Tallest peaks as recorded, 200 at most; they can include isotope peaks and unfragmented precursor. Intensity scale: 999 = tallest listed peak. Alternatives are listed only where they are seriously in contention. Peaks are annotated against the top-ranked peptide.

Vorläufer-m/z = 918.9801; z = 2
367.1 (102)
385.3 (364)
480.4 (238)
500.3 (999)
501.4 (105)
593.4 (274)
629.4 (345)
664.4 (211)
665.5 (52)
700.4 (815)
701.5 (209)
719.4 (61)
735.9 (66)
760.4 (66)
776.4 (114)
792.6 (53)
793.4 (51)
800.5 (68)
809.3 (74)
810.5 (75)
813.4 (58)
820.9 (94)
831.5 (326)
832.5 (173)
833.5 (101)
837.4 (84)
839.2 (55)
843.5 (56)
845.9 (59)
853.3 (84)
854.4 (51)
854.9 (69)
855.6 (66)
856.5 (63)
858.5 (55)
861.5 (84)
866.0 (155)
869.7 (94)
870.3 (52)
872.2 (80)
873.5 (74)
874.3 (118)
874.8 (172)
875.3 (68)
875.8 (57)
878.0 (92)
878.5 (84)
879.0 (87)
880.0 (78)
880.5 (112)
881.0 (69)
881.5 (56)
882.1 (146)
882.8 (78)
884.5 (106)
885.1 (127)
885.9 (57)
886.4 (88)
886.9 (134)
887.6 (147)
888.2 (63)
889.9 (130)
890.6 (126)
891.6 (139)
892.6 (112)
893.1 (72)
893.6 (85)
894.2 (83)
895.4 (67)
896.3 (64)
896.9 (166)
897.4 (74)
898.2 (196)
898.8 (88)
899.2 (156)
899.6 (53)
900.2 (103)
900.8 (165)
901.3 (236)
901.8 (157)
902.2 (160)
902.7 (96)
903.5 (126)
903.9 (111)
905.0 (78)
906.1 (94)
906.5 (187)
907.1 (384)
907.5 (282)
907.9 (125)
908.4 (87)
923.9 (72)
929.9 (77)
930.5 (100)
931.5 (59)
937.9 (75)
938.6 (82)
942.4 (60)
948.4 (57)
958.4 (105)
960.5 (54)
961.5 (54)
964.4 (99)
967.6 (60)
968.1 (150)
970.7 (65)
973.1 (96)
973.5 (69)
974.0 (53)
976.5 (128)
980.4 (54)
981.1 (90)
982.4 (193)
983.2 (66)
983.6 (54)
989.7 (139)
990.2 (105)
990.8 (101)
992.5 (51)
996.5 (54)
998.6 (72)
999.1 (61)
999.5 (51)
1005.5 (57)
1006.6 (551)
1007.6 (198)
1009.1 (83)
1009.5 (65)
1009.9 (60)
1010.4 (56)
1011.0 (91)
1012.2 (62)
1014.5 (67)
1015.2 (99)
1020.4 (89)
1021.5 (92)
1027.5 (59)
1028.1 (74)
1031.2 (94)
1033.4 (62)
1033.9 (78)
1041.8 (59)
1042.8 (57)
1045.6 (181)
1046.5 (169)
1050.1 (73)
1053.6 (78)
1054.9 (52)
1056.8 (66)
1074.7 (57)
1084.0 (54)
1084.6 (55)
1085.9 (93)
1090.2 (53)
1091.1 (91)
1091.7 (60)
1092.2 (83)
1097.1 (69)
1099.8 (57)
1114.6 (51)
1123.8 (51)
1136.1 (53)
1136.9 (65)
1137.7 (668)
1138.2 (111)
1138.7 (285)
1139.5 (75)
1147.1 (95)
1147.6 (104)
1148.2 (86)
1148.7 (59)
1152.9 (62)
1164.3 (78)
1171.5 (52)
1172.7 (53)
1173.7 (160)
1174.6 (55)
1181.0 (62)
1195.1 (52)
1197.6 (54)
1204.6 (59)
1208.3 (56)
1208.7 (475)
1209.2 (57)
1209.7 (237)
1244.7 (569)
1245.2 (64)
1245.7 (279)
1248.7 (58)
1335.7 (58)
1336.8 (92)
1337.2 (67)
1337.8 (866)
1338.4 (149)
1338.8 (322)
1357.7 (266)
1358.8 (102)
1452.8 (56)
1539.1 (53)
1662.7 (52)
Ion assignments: 385.3 (y3), 500.3 (y4), 629.4 (y5), 700.4 (y6), 831.5 (y7), 930.5 (y8), 1045.6 (y9), 1173.7 (y10), 1244.7 (y11), 1357.7 (y12), 367.1 (b4), 480.4 (b5), 593.4 (b6), 664.4 (b7), 792.6 (b8), 907.5 (b9), 1006.6 (b10), 1137.7 (b11), 1208.7 (b12), 1337.8 (b13), 813.4 (y7-H2O), 1027.5 (y9-H2O), 501.4 (y4 M+1), 665.5 (b7 M+1), 701.5 (y6 M+1), 832.5 (y7 M+1), 931.5 (y8 M+1), 1007.6 (b10 M+1), 1174.6 (y10 M+1), 1358.8 (y12 M+1)
Potential peptides:
- [Gln->pyro-Glu]-QLAAIIAQDVMAEDPIR (prob. 0.99)
Elemental formula: C80H133N21O26S
Error: +0.3 ppm
Protein's organism: Bifidobacterium longum
Neutral mass: 1835.946 Da
Stretches of unproven order: Q1-A4, P15-R17

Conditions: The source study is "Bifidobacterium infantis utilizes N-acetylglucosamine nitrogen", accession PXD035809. Organisms in this study: Bifidobacterium longum subsp. infantis and Bifidobacterium longum subsp. infantis ATCC 15697 = JCM 1222 = DSM 20088. Sample details: strain: ATCC 15697 (UMA 272); material: cells; medium: modified MRS with L-cysteine 0.03% and N-acetylglucosamine 2%; time: mid-exponential phase. Peptides were generated by digestion with trypsin. Measured on Orbitrap Fusion. Fragment m/z values are accurate only to about 0.5.